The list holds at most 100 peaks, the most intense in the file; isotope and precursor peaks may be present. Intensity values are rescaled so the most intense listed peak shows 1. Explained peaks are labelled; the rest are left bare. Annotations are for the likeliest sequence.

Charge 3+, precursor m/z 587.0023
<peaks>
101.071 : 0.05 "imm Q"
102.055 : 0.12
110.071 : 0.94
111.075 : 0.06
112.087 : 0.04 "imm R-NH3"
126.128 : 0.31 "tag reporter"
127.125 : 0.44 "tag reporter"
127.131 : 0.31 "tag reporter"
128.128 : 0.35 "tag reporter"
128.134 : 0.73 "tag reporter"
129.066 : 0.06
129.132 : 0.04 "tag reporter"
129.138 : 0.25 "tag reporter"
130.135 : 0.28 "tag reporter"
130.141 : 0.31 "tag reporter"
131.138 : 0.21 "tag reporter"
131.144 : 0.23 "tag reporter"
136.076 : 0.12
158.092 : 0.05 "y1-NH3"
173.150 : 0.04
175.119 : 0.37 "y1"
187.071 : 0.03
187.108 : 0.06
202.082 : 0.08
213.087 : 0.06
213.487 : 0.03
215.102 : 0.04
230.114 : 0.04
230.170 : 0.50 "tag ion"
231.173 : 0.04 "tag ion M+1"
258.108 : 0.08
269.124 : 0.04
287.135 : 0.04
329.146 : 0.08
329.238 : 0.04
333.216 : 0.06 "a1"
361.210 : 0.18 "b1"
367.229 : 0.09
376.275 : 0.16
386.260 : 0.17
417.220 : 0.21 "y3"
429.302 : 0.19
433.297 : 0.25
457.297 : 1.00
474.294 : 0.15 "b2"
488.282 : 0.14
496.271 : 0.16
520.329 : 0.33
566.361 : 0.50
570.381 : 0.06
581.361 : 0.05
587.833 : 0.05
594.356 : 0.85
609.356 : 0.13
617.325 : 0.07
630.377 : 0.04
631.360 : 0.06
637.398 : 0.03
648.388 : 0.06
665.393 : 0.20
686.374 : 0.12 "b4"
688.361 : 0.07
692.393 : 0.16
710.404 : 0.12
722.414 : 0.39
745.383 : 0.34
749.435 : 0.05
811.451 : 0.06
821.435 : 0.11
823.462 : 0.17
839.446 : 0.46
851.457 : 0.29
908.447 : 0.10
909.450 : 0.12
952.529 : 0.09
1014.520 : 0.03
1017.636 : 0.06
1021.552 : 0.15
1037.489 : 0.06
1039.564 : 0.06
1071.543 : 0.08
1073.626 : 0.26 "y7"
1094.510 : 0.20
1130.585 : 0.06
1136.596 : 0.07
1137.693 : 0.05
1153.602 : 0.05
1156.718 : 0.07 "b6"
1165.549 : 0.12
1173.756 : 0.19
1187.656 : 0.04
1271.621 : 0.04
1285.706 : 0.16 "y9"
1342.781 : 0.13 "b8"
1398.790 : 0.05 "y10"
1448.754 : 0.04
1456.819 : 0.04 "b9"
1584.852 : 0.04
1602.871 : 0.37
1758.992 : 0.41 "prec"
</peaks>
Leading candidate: (+229.16)-MLPDLK(+229.16)ADNQR
P(correct): 90%
Mods: a TMT 6/10/11-plex tag on the N-terminus and a TMT 6/10/11-plex tag on K6
Calculated mass: 1757.9864 Da
Precursor mass error: -0.7 ppm
Matched intensity: 37%
Cleavages seen: 7 of 10
Source protein: Protein phosphatase 1 regulatory subunit 12A (PPP1R12A, O14974)
Position in protein: 1003-1013
Taxon: Homo sapiens
Measured neutral mass: 1757.985 Da
Residues the ladder does not order: P3-D4, L5-K6, A7-D8

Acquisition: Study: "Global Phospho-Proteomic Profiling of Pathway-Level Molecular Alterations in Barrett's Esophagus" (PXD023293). The sample originates from Homo sapiens. Sample details: material: esophageal biopsy; multiplexed: Barrett's esophagus, paired adjacent normal and non-Barrett's control biopsies. Protein cleavage by trypsin. Source instrument: Q Exactive HF-X. Fragment m/z values are singly charged equivalents where a charge could be assigned, and as recorded otherwise.